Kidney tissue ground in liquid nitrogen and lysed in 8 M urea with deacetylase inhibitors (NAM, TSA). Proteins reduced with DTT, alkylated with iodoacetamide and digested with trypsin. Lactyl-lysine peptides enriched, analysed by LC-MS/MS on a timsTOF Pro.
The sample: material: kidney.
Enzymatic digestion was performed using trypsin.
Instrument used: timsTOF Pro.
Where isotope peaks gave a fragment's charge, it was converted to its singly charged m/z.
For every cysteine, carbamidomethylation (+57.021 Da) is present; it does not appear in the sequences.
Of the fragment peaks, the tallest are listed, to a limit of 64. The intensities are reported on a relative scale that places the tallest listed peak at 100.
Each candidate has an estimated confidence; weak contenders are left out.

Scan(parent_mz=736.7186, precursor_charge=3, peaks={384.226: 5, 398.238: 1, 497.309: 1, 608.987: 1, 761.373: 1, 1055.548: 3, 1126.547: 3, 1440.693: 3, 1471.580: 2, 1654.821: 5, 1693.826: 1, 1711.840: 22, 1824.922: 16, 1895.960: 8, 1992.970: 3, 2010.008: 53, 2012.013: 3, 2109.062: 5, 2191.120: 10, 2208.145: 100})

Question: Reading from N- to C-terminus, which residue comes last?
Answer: It is lysine (K).

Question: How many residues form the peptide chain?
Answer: 18 residues.

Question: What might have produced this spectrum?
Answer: {"VVNALGK(hib)QWHVEHFVCAK": "85%", "anything else": "15%"}

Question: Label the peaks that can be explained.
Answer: 384.226: b4, 398.238: internal-VNAL, 497.309: b5, 761.373: y6, 1126.547: y9, 1440.693: y11, 1654.821: y12, 1693.826: y13-H2O, 1711.840: y13, 1824.922: y14, 1895.960: y15, 1992.970: y16-NH3, 2010.008: y16, 2109.062: y17, 2208.145: p

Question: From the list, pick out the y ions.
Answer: y6, y9, y11, y12, y13, y14, y15, y16 and y17.

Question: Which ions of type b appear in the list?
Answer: b4 and b5.